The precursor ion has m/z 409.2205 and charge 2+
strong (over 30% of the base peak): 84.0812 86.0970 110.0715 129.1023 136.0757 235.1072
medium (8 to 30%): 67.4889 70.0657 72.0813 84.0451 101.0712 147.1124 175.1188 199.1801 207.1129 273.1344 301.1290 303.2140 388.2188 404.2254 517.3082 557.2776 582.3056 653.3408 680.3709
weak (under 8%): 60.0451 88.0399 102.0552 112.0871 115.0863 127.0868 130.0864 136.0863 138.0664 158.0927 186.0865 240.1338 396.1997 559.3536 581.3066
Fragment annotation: 175.1188: y1 +R | 404.2254: y4 +AAS | 517.3082: y5 +L | 680.3709: y6 +Y | 301.1290: b2 +HY | 158.0927: y1-NH3 | 396.1997: b3-H2O | 273.1344: a2 | 60.0451: immonium S | 86.0970: immonium L/I | 110.0715: immonium H | 112.0871: immonium R-NH3 | 136.0757: immonium Y
Peptide: HYLAASR
Probability: 98%
Mods: none
Elemental formula: C36H56N12O10
Monoisotopic mass: 816.4242 Da
Bond coverage: 4 of 6
Source protein: Arf-GAP with coiled-coil, ANK repeat and PH domain-containing protein 1 (ACAP1, Q15027)
Protein's organism: Homo sapiens
Neutral mass: 816.426 Da

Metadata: This sample is of Homo sapiens origin. Sample conditions: strain: M9-ENL1; material: cell lysate; extract: neutravidin pull-down with biotinylated micheliolide probe. The digestion used trypsin. Fragmentation by HCD; spectra measured on Q Exactive Plus.